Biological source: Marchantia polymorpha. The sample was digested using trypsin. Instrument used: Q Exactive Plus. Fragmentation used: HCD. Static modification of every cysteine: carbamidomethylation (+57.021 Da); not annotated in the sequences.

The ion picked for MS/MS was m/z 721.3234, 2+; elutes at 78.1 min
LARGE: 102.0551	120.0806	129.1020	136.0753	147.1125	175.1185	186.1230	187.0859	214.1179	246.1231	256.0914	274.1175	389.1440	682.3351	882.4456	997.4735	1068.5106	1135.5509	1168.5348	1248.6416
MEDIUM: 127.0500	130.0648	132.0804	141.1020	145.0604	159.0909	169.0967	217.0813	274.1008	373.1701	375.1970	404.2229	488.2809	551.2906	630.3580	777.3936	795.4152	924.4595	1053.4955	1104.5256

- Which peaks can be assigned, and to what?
  y1 +K (147.1125), y3 +NN (375.1970), y4 +L (488.2809), y6 +AA (630.3580), y7 +M[Oxidation] (777.3936), y8 +F (924.4595), y9 +E (1053.4955), y10 +D (1168.5348), b2 +SW (274.1175), b3 +D (389.1440), y1-18 (129.1020), y10-64 (1104.5256), a2 (246.1231), imm. E (102.0551), imm. F (120.0806), imm. W (159.0909)

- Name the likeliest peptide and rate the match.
  SWDEFM[Oxidation]AALNNK (confidence 99%)
Another precursor seems to contribute: GSEVADSIMFATGR/2 at m/z 720.84, with b2 (145.0604), y1 (175.1185), b3 (274.1008), b4 (373.1701), y4 (404.2229), y5 (551.2906), y6 (682.3351), y7 (795.4152), y8 (882.4456), y9 (997.4735), y10 (1068.5106)